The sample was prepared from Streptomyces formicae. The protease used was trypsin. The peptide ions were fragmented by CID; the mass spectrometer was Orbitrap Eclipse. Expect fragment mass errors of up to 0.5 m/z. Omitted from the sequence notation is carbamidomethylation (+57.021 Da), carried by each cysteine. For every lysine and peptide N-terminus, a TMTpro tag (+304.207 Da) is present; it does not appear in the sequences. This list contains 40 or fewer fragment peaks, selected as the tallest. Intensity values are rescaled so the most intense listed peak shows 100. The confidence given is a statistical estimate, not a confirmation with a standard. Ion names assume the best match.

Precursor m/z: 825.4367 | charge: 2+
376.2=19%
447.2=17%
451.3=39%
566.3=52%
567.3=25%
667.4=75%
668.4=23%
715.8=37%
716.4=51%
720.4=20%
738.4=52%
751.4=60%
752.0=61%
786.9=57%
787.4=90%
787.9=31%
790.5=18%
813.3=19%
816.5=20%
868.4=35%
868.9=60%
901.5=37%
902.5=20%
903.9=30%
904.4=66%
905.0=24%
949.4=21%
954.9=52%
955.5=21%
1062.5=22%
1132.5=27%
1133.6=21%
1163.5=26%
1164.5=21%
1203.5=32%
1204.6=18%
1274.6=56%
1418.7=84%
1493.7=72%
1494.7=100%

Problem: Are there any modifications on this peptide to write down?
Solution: Modifications to report: none.

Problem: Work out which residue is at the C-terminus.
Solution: R (arginine).

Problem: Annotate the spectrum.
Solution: 376.2 b1, 447.2 b2, 451.3 y9++, 816.5 parent-H2O++, 901.5 y9, 902.5 y9 isotope, 949.4 b7, 1062.5 b8, 1132.5 y11, 1133.6 b9, 1203.5 y12, 1204.6 b10, 1274.6 y13, 1418.7 b12

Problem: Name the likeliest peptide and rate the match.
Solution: AAAACAELAAVDGR, 0.99

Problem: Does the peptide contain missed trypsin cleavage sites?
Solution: The peptide contains none.